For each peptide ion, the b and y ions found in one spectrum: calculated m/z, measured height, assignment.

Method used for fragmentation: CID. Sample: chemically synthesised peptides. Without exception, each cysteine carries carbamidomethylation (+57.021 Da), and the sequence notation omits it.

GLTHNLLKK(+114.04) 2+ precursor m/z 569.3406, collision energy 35
peak 171.113 I=1 b2
peak 261.156 I=63 y1
peak 262.135 I=7 b5++
peak 272.160 I=4 b3
peak 365.235 I=4 y5++
peak 375.219 I=1 b7++
peak 389.251 I=52 y2
peak 409.219 I=12 b4
peak 433.764 I=92 y6++
peak 439.266 I=5 b8++
peak 484.288 I=100 y7++
peak 502.335 I=37 y3
peak 523.262 I=20 b5
peak 540.830 I=38 y8++
peak 615.419 I=31 y4
peak 636.346 I=32 b6
peak 729.462 I=70 y5
peak 749.430 I=55 b7
peak 866.521 I=21 y6
peak 877.525 I=37 b8
peak 967.568 I=7 y7

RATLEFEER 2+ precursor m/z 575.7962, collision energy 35
peak 175.119 I=28 y1
peak 228.146 I=2 b2
peak 286.164 I=8 b5++
peak 304.162 I=59 y2
peak 329.193 I=3 b3
peak 355.161 I=2 y5++
peak 424.219 I=2 b7++
peak 433.204 I=3 y3
peak 442.277 I=19 b4
peak 462.227 I=2 y7++
peak 571.320 I=19 b5
peak 580.273 I=12 y4
peak 709.315 I=7 y5
peak 718.388 I=21 b6
peak 822.399 I=6 y6
peak 847.431 I=100 b7
peak 923.447 I=13 y7
peak 976.473 I=92 b8
peak 994.484 I=31 y8

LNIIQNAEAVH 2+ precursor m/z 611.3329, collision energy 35
peak 228.134 I=51 b2
peak 255.145 I=4 y2
peak 263.635 I=3 y5++
peak 326.182 I=17 y3
peak 341.218 I=62 b3
peak 384.685 I=3 y7++
peak 441.227 I=4 y8++
peak 454.302 I=31 b4
peak 455.225 I=30 y4
peak 497.769 I=27 y9++
peak 526.262 I=20 y5
peak 554.791 I=20 y10++
peak 582.361 I=27 b5
peak 640.305 I=45 y6
peak 696.404 I=6 b6
peak 767.441 I=9 b7
peak 768.363 I=94 y7
peak 881.448 I=100 y8
peak 896.484 I=9 b8
peak 967.521 I=3 b9
peak 994.532 I=43 y9
peak 1066.589 I=12 b10
peak 1108.575 I=1 y10

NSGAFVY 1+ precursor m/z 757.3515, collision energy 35
peak 259.104 I=2 b3
peak 330.141 I=5 b4
peak 428.218 I=5 y3
peak 477.209 I=23 b5
peak 556.277 I=2 y5
peak 576.278 I=100 b6
peak 643.309 I=3 y6

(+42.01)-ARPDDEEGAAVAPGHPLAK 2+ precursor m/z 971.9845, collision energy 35
peak 331.234 I=2 y3
peak 367.209 I=1 b3
peak 428.287 I=32 y4
peak 445.266 I=1 y9++
peak 480.785 I=1 y10++
peak 482.236 I=24 b4
peak 492.207 I=2 b9++
peak 527.725 I=8 b10++
peak 544.814 I=2 y12++
peak 565.346 I=2 y5
peak 577.260 I=1 b11++
peak 597.263 I=44 b5
peak 609.336 I=1 y13++
peak 622.367 I=2 y6
peak 661.305 I=2 b13++
peak 719.420 I=47 y7
peak 726.305 I=10 b6
peak 758.345 I=21 b15++
peak 790.457 I=23 y8
peak 806.871 I=10 b16++
peak 837.410 I=2 y17++
peak 855.348 I=18 b7
peak 863.413 I=37 b17++
peak 889.525 I=9 y9
peak 898.932 I=41 b18++
peak 912.369 I=5 b8
peak 915.461 I=6 y18++
peak 960.562 I=5 y10
peak 983.406 I=5 b9
peak 1031.600 I=2 y11
peak 1054.444 I=14 b10
peak 1088.621 I=10 y12
peak 1153.512 I=31 b11
peak 1217.664 I=5 y13
peak 1224.549 I=100 b12
peak 1321.602 I=3 b13
peak 1346.706 I=19 y14
peak 1378.623 I=13 b14
peak 1461.733 I=11 y15
peak 1515.682 I=48 b15
peak 1576.760 I=3 y16
peak 1673.813 I=3 y17

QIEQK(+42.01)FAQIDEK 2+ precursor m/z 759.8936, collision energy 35
peak 242.150 I=3 b2
peak 276.155 I=20 y2
peak 371.193 I=4 b3
peak 391.182 I=51 y3
peak 499.251 I=10 b4
peak 504.266 I=48 y4
peak 510.772 I=2 y8++
peak 574.801 I=20 y9++
peak 632.325 I=47 y5
peak 639.322 I=10 y10++
peak 669.357 I=12 b5
peak 686.841 I=2 b11++
peak 695.864 I=3 y11++
peak 703.362 I=84 y6
peak 816.425 I=12 b6
peak 850.430 I=100 y7
peak 887.462 I=14 b7
peak 1015.521 I=16 b8
peak 1020.536 I=38 y8
peak 1128.605 I=26 b9
peak 1148.595 I=20 y9
peak 1243.632 I=16 b10
peak 1277.637 I=40 y10
peak 1372.674 I=8 b11

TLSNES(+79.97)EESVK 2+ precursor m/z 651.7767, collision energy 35
peak 215.139 I=20 b2
peak 246.181 I=2 y2
peak 302.171 I=5 b3
peak 333.213 I=12 y3
peak 416.214 I=2 b4
peak 444.173 I=5 y7++
peak 462.256 I=7 y4
peak 501.195 I=2 y8++
peak 544.711 I=74 y9++
peak 545.257 I=17 b5
peak 591.298 I=5 y5
peak 601.253 I=11 y10++
peak 758.297 I=18 y6
peak 887.339 I=5 y7
peak 970.340 I=2 b8
peak 1001.382 I=14 y8
peak 1057.372 I=1 b9
peak 1088.414 I=100 y9
peak 1156.441 I=4 b10